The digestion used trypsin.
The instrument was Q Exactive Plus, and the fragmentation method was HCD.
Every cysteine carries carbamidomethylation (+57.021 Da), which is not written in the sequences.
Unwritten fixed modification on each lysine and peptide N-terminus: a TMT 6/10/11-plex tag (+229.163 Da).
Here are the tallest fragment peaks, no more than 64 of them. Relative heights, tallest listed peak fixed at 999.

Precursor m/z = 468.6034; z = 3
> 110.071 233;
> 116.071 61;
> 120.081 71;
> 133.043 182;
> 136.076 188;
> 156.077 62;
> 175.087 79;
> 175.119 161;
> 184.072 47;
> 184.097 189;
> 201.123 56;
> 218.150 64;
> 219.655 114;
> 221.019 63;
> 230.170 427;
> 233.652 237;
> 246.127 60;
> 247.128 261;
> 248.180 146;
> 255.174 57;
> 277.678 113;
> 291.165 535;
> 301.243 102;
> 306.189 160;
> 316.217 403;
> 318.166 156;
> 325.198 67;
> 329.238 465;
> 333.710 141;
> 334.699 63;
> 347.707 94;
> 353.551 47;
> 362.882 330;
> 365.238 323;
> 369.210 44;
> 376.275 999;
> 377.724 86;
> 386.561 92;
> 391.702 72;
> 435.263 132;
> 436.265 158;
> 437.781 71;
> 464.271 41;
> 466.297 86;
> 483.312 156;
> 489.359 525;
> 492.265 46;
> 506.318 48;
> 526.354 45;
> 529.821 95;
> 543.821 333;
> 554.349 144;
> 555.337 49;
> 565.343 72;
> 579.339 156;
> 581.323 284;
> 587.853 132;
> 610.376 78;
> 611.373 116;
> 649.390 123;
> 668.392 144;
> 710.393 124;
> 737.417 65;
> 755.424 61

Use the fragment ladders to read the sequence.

The precursor has m/z 468.6034 and charge 3+, which gives a neutral mass of 1402.788 Da.

Series: y; read from: C-terminus; start: water plus a proton (19.018):
y1 376.275: +357.257 = K(+229.16)
y2 489.359: +113.084 = L/I
y3 649.390: +160.031 = C(+57.02)
From the last y ion to the intact peptide (MH+): 754.41 = an unassigned stretch

b ladder from the N-terminus, baseline proton = 1.007:
b1 329.238: +328.231 = V with the terminal +229.16
b3 483.312: +154.074 = a mass that would fit G + P
b4 554.349: +71.037 = A
b5 611.373: +57.024 = G
b6 668.392: +57.019 = G
b7 755.424: +87.032 = S
Last b ion to whole peptide (MH+, less water): 630.36 = an unassigned stretch

What the steps support is V[gap 154.074]AGGSCLK; they leave the rest open. L is written for L/I.

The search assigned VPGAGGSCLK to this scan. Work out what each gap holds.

154.074 = PG (calculated 154.074)
Calculated mass 1402.801 Da; observed 1402.788 Da.

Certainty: 90%
Identified fragments:
* 376.275 = y1+
* 489.359 = y2+
* 329.238 = b1+
* 230.170 = whole tag
* 133.043 = imm. C(cam)
* 483.312 = b3+
* 668.392 = b6+
* 554.349 = b4+
* 649.390 = y3+
* 611.373 = b5+
* 301.243 = a1+
* 325.198 = y3++
* 737.417 = b7-H2O+
* 755.424 = b7+
* 526.354 = a4+